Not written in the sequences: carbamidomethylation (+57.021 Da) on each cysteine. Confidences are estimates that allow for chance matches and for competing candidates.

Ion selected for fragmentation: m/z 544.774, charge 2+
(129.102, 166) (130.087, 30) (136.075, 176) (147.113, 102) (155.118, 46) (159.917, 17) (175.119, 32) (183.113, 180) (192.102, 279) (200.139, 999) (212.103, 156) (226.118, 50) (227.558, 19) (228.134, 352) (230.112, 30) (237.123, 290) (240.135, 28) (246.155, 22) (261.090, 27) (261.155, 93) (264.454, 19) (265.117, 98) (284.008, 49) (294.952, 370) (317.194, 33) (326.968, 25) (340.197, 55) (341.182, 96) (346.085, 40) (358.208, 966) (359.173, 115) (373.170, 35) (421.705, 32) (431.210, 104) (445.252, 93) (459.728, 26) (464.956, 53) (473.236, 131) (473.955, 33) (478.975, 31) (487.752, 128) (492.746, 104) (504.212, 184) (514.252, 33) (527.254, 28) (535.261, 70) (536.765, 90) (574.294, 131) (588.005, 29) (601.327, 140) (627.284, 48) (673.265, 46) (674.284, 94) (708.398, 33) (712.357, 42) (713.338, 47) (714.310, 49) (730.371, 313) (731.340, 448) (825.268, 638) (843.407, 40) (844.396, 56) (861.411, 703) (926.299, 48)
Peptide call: NLMEKDPNK, confident
Mods: none | Monoisotopic mass: 1087.5332 Da | Share of listed intensity explained: 64% | Observed mass: 1087.533 Da | Order taken from the database: none
Peak assignments: y1 147.11; y2 261.16; y3 358.21; y4 473.24; y4++ 237.12; y5 601.33; y6 730.37; y7 861.41; y7++ 431.21; y8++ 487.75; b2 228.13; b3 359.17; b6 731.34; y1-H2O 129.10; y1-NH3 130.09; y3-H2O 340.20; y3-NH3 341.18; y6-H2O 712.36; y7-H2O 843.41; b6-NH3 714.31; a2 200.14; int(PN) 212.10; int(ME) 261.09; int(EKD) 373.17; int(MEKD) 504.21

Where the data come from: The sample material stems from Homo sapiens. Digested with trypsin. Fragmentation mode: HCD.